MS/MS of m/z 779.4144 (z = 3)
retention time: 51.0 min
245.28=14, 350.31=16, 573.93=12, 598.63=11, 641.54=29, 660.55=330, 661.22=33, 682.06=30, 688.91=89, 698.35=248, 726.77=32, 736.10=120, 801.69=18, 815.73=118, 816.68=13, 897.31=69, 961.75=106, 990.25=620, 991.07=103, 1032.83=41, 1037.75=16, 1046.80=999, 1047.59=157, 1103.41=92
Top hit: (+304.21)-SRRESPESEGPIYEGLIL
Estimated confidence: highly likely
Competing matches: none found
Modifications: an iTRAQ 8-plex tag on the N-terminus | Theoretical neutral mass: 2335.2326 Da | Precursor error: -4.8 ppm | Share of listed intensity explained: 84% | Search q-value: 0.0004 | Measured neutral mass: 2335.221 Da | Order taken from the database: S1-E9, G10-I12
Explained peaks:
1046.80,b16 2+
990.25,b15 2+
660.55,b15 3+
698.35,b16 3+
736.10,b17 3+
815.73,b12 2+
961.75,b14 2+
1103.41,b17 2+ or y10
897.31,b13 2+
682.06,b9 2+
641.54,b14 3+
245.28,y2

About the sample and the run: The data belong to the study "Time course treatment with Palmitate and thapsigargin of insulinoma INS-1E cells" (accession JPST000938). The sample was sourced from Rattus rattus. Experimental condition: material: INS-1E insulinoma cells; strain: INS-1E. Cleavage enzyme: trypsin. The measurements used LTQ Orbitrap Velos as the mass spectrometer and CID for fragmentation. Fragments were measured at unit resolution, so match them within 0.5 m/z.